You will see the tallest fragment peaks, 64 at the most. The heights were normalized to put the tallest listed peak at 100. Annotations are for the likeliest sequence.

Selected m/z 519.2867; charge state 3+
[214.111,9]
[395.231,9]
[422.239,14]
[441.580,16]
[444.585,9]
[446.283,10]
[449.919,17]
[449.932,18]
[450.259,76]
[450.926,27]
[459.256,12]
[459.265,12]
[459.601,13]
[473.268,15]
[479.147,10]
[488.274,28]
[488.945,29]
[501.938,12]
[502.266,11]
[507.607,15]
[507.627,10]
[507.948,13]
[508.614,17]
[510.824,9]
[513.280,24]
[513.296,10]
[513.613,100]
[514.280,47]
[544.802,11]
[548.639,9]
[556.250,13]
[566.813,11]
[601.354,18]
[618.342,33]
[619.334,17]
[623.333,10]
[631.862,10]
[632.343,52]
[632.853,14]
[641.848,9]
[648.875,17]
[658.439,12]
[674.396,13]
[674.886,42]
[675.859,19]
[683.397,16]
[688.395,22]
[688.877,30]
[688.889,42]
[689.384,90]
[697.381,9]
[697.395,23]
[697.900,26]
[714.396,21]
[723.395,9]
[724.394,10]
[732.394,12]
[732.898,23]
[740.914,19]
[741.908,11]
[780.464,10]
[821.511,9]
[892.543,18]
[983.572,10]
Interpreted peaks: 983.572: y8 | 648.875: y11++ +NKA | 714.396: y12++ +M | 697.395: b11++ | 740.914: b12++ +S | 674.396: y6-H2O | 556.250: b5-NH3 | 502.266: b8-NH3++ | 632.343: b10-NH3++ | 688.395: b11-H2O++ | 688.877: b11-NH3++ | 732.394: b12-NH3++ | 513.280: p-H2O+++ | 513.613: p-NH3+++ | 697.900: b11++ iso1
Sequence: QMNKAYKRLFLSG (prob. 0.90)
Explained intensity: 30%
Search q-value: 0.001
Measured neutral mass: 1554.838 Da
Residues whose order the peaks leave open: N3-A5, Y6-L11

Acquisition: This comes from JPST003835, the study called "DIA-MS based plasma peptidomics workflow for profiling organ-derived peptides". Derived from Mus musculus. Sample details: material: liver; extract: endogenous peptide extract. The workflow contained no protease digestion step. Analysis was carried out on timsTOF HT.